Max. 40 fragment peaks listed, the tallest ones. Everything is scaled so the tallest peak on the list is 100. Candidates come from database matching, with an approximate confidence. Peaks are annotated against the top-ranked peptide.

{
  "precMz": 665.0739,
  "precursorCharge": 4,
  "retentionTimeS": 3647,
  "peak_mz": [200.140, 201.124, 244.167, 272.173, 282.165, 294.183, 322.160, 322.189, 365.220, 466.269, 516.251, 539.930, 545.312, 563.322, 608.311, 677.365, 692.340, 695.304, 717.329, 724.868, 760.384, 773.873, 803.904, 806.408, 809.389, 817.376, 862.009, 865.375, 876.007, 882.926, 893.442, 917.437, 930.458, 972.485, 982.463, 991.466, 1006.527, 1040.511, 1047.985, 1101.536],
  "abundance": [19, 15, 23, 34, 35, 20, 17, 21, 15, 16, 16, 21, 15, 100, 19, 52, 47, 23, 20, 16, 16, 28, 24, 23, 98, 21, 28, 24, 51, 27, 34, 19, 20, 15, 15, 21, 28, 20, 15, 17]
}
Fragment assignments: y2+ (294.183), y3+ (365.220), y4+ (466.269), y5+ (563.322), y5++ (282.165), y6+ (677.365), y7+ (806.408), y8+ (893.442), y9+ (1040.511), b3+ (322.189), b6+ (695.304), b12++ (692.340), b13++ (773.873), b13+++ (516.251), b14++ (809.389), b14+++ (539.930), b15++ (882.926), b18++ (1047.985), y5-H2O+ (545.312), b8-H2O+ (865.375), b16-H2O++ (917.437)
Likeliest peptide: ALHDEESTIIHHYAFSENPTAFK
Confidence: very strong, 99%
Modified residues: none
Formula: C120H173N31O38
Precursor mass error: +4.0 ppm
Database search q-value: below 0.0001
Measured neutral mass: 2656.266 Da

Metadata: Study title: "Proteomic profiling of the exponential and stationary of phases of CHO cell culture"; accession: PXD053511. Sample: Cricetulus griseus. The sample: strain: CHO-K1GS (non-antibody producing); material: cell pellet; medium: CD FortiCHO with 4 mM L-glutamine; treatment: cycloheximide before harvest; dose: 100 µg/ml for 5 min; time: 96 h (exponential phase). Proteins were proteolysed with trypsin. Instrument used: Orbitrap Eclipse. Fragmentation used: HCD.